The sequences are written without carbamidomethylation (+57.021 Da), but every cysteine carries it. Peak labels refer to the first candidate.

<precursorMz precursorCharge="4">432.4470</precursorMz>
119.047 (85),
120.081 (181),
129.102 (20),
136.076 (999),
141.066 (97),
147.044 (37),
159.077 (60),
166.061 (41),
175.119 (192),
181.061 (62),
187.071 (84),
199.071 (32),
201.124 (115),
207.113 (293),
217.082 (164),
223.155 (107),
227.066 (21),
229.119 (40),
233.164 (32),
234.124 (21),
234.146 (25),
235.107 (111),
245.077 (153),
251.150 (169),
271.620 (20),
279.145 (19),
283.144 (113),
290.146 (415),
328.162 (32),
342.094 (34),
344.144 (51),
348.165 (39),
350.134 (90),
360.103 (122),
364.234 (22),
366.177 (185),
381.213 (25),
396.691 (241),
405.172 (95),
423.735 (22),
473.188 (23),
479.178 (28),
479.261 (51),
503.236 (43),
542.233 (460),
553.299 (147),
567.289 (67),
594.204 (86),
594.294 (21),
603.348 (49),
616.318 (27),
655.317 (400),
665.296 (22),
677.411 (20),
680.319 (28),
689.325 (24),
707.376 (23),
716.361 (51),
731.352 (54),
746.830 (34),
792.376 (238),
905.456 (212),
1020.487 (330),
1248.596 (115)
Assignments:
- y1 +R, 175.119
- y2 +D, 290.146
- y3 +D, 405.172
- y4 +H, 542.233
- y4 2+, 271.620
- y5 +I, 655.317
- y5 2+, 328.162
- y6 +H, 792.376
- y6 2+, 396.691
- y7 +I, 905.456
- y8 +D, 1020.487
- y9 2+ +I, 567.289
- y10 +D, 1248.596
- y11 2+ +E, 689.325
- y12 2+ +D, 746.830
- b2 +YA, 235.107
- b3 +D, 350.134
- b4 +E, 479.178
- b5 +D, 594.204
- y11-H2O 2+, 680.319
- a2, 207.113
- internal AD-CO, 159.077
- internal AD, 187.071
- internal DI-CO, 201.124
- internal DE-CO, 217.082
- internal IH-CO, 223.155
- internal DE-H2O, 227.066
- internal DI, 229.119
- internal DE, 245.077
- internal IH, 251.150
- internal DED-H2O, 342.094
- internal DID, 344.144
- internal DED, 360.103
- internal IHI, 364.234
- internal DIH, 366.177
- internal DEDI, 473.188
- internal IDIH, 479.261
- internal HIHD, 503.236
- Imm-Y, 136.076
Plausible peptides: {"YADEDIDIHIHDDR": "99%"}
Modifications: none
Monoisotopic mass: 1725.7594 Da
Error: -0.3 ppm
Share of listed intensity explained: 82%
Backbone bonds with an ion: 12 of 13
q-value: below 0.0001
Residues the ladder does not order: Y1-A2

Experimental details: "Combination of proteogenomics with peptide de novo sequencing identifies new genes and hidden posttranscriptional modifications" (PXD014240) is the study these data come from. Source organism: Sordaria macrospora. Sample details: strain: R19027 (wild type); genotype: wild type; genome: PRJNA391581; material: mycelium; time: 7 days; medium: BMM liquid medium; method: trypsin digestion, pH 8. The peptides result from digestion with trypsin.